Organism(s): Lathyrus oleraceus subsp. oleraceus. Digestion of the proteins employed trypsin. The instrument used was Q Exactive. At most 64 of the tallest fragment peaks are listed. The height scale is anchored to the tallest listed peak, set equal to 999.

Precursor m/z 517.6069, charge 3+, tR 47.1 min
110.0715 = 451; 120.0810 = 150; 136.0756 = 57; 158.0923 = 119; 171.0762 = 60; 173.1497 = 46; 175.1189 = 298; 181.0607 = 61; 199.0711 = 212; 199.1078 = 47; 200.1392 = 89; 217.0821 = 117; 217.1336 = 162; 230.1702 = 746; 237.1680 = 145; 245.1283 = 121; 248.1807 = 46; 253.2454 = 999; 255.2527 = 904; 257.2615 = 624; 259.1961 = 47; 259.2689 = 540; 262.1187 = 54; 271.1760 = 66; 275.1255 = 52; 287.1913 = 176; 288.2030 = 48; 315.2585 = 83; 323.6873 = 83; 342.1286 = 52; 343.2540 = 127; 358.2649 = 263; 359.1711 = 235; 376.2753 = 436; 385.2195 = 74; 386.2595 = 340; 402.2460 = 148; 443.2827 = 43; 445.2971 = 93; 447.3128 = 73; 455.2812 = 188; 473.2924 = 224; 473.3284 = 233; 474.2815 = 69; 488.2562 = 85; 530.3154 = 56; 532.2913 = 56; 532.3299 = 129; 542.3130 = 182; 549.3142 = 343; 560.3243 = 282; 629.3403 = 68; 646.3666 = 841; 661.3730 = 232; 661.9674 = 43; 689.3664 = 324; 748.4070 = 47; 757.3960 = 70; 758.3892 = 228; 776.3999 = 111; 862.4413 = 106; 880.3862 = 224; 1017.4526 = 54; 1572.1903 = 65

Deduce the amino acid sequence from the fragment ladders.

The precursor's neutral mass is 1549.799 Da, given m/z 517.6069 and charge 3+.

y-ion ladder, read starting at the C-terminus, from H2O plus a proton (19.018):
y1 175.1189: +156.1011 = R
y2 288.2030: +113.0841 = L/I
y3 402.2460: +114.0430 = N
y4 549.3142: +147.0682 = F
y5 646.3666: +97.0524 = P
y7 862.4413: +216.0747 = a gap that could be C + L/I, or D + T, or E + S
MH+ - last y ion: 688.36 = a stretch that the mass alone does not identify

b series, read from the N-terminus, starting from a proton (1.007):
b1 287.1913: +286.1840 = G with the terminal +229.16
b2 386.2595: +99.0682 = V
b3 473.2924: +87.0329 = S
b4 560.3243: +87.0319 = S
b5 689.3664: +129.0421 = E
b6 776.3999: +87.0335 = S

b 776.3999 plus y 646.3666 differs from the neutral mass plus two protons by 129.05 = E

The matched sequence, [TMT6plex]-GVSSESEPFNLR, has a theoretical mass of 1549.794 Da. The ladders do not distinguish L from I.

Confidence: almost certain
What each peak is:
m/z 646.3666: y5+
m/z 230.1702: intact tag
m/z 549.3142: y4+
m/z 386.2595: b2+
m/z 689.3664: b5+
m/z 175.1189: y1+
m/z 560.3243: b4+
m/z 358.2649: a2+
m/z 359.1711: int PFN
m/z 661.3730: a5+
m/z 758.3892: b6-H2O+
m/z 473.2924: b3+
m/z 455.2812: b3-H2O+
m/z 542.3130: b4-H2O+
m/z 287.1913: b1+
m/z 120.0810: immonium F
m/z 402.2460: y3+
m/z 532.3299: a4+
m/z 158.0923: y1-NH3+
m/z 776.3999: b6+
m/z 862.4413: y7+
m/z 445.2971: a3+
m/z 323.6873: y5++
m/z 385.2195: y3-NH3+
m/z 757.3960: y6-H2O+
m/z 629.3403: y5-NH3+
m/z 271.1760: y2-NH3+
m/z 532.2913: y4-NH3+
m/z 288.2030: y2+
m/z 748.4070: a6+
m/z 259.1961: a1+